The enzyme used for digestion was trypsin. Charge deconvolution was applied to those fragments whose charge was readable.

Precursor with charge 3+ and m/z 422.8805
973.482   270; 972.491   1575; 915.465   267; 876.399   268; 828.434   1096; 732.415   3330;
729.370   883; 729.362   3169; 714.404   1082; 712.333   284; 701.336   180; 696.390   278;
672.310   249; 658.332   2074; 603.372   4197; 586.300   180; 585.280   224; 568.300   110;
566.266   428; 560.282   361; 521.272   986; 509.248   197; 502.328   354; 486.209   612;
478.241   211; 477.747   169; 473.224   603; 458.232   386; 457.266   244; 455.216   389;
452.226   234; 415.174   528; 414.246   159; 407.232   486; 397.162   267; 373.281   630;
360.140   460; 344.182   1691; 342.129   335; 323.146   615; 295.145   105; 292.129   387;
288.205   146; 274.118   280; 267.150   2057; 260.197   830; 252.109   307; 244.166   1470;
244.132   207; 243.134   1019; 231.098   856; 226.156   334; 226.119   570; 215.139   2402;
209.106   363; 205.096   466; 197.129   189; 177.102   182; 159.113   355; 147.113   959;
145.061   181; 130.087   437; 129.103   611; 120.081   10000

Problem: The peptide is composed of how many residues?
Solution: 11 residues in total.

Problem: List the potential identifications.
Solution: FFGSVAHNYPK [99%]

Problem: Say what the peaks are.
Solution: 120.081 immonium F; 129.103 y(1)-H2O; 130.087 y(1)-NH3; 145.061 internal-GS; 147.113 y(1); 177.102 internal-FG-CO; 205.096 internal-FG; 209.106 internal-AH; 226.156 y(2)-H2O; 244.166 y(2); 252.109 internal-HN; 267.150 a(2); 274.118 internal-FGS-H2O; 292.129 internal-FGS; 295.145 b(2); 323.146 internal-AHN; 407.232 y(3); 415.174 internal-HNY; 458.232 y(8) 2+; 477.747 y(9)-H2O 2+; 478.241 y(9)-NH3 2+; 486.209 internal-AHNY; 521.272 y(4); 560.282 y(10) 2+; 658.332 y(5); 712.333 y(6)-NH3; 729.370 y(6); 828.434 y(7); 915.465 y(8); 972.491 y(9)

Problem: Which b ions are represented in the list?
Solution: b2.

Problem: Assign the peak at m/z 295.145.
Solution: At m/z 295.145 the ion is b(2), which denotes the first 2 residues (FF), charge 1+.

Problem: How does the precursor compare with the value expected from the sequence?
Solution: Against the calculated m/z of 422.8804, the error is +0.3 ppm.

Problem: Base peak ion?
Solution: m/z 120.081 is due to immonium F, that is, the immonium ion of phenylalanine.